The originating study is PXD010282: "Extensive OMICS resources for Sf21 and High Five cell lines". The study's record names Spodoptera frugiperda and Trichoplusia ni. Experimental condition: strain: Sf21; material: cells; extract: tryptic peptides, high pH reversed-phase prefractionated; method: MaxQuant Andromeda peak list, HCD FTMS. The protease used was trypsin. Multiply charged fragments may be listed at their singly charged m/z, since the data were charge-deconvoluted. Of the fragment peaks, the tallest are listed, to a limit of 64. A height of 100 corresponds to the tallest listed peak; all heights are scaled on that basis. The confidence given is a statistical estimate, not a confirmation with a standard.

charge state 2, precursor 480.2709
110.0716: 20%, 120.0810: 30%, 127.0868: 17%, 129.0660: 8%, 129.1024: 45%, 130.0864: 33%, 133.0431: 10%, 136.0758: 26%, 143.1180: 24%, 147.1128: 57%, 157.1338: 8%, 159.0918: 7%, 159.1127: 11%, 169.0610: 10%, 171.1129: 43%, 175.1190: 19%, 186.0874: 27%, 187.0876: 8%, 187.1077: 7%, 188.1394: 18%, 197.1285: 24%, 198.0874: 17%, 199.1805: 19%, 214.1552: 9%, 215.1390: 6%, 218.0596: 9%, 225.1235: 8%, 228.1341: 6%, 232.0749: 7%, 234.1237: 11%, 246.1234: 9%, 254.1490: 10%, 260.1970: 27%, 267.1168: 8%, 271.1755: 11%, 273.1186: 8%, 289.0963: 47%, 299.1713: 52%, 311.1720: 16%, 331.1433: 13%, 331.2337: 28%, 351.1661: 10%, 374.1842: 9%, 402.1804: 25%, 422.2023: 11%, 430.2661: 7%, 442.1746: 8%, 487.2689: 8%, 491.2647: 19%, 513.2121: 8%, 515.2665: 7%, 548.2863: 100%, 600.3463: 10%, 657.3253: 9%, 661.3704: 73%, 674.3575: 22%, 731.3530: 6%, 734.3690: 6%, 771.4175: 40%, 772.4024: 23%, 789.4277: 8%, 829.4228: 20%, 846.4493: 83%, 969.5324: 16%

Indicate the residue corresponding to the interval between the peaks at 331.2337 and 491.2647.
The two peaks differ by 160.0310; this matches cysteine (C) with carbamidomethylation, residue mass 160.0306.

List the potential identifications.
1. LGQLGC[Carbamidomethyl]ALK: 99%

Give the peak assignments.
129.1024	y1-H2O
130.0864	y1-NH3
133.0431	Imm-C(cam)
143.1180	a2
147.1128	y1
171.1129	b2
186.0874	internal-GQ
218.0596	internal-GC[Carbamidomethyl]
232.0749	internal-C[Carbamidomethyl]A
260.1970	y2
271.1755	a3
289.0963	internal-GC[Carbamidomethyl]A
299.1713	b3
331.1433	internal-LGC[Carbamidomethyl]
331.2337	y3
402.1804	internal-LGC[Carbamidomethyl]A
491.2647	y4
548.2863	y5
661.3704	y6
772.4024	y7-NH3
789.4277	y7
829.4228	y8-NH3
846.4493	y8

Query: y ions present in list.
y1, y2, y3, y4, y5, y6, y7 and y8.

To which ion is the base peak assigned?
For m/z 548.2863, the assignment is y5: the last 5 residues (GCALK), charge 1+.